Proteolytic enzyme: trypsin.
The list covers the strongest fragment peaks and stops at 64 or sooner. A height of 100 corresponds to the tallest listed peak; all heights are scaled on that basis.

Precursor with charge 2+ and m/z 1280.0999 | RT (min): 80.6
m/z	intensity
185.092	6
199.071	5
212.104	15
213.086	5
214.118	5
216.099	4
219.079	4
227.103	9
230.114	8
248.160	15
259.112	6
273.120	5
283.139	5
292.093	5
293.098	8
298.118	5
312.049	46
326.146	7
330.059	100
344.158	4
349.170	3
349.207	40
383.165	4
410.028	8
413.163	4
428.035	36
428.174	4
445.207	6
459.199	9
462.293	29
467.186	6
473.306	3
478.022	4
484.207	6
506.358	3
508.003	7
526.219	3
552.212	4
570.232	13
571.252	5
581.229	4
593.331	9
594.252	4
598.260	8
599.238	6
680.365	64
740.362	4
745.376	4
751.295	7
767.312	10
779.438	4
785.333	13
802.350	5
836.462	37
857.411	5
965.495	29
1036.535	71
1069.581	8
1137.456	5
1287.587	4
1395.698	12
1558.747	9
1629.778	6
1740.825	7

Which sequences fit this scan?
NTQTGNWQAYDMIAEGVSMITTK [99%]

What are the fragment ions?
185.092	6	?
199.071	5	b2-NH3
212.104	15	internal-TQ-H2O
213.086	5	?
214.118	5	?
216.099	4	b2
219.079	4	internal-SM
227.103	9	?
230.114	8	internal-TQ
248.160	15	y2
259.112	6	?
273.120	5	internal-TGN
283.139	5	?
292.093	5	?
293.098	8	?
298.118	5	?
312.049	46	?
326.146	7	b3-H2O
330.059	100	?
344.158	4	b3
349.170	3	?
349.207	40	y3
383.165	4	?
410.028	8	?
413.163	4	?
428.035	36	?
428.174	4	b4-NH3
445.207	6	b4
459.199	9	internal-TGNW
462.293	29	y4
467.186	6	?
473.306	3	?
478.022	4	?
484.207	6	b5-H2O
506.358	3	?
508.003	7	?
526.219	3	?
552.212	4	?
570.232	13	?
571.252	5	?
581.229	4	?
593.331	9	y5
594.252	4	?
598.260	8	b6-H2O
599.238	6	b6-NH3
680.365	64	y6
740.362	4	?
745.376	4	?
751.295	7	?
767.312	10	?
779.438	4	y7
785.333	13	b7-NH3
802.350	5	b7
836.462	37	y8
857.411	5	?
965.495	29	y9
1036.535	71	y10
1069.581	8	?
1137.456	5	?
1287.587	4	?
1395.698	12	y13
1558.747	9	y14
1629.778	6	y15
1740.825	7	y16-NH3

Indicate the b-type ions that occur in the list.
b2, b3, b4 and b7.

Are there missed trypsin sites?
No, none.